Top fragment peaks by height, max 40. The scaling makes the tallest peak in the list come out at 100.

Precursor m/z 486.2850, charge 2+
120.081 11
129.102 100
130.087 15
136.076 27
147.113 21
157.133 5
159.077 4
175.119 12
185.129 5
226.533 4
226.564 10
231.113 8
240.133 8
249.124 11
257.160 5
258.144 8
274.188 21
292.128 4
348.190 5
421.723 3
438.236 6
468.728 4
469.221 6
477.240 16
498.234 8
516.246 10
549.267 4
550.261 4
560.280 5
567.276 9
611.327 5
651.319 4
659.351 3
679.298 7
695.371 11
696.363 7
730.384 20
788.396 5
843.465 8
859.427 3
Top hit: KIAVAENAR
Probability correct: 0.90
Modified residues: none
Precursor mass error: -0.5 ppm
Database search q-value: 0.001
Protein's organism: Fervidobacterium changbaicum
Annotated peaks: 175.12 [y1]; 560.28 [y5]; 659.35 [y6]; 730.38 [y7]; 843.47 [y8]

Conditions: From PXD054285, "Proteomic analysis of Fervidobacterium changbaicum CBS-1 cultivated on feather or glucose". Sample species: Fervidobacterium changbaicum. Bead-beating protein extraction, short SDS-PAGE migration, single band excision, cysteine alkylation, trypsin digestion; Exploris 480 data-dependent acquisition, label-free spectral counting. The protease here was trypsin. Note that the instrument was Orbitrap Exploris 480.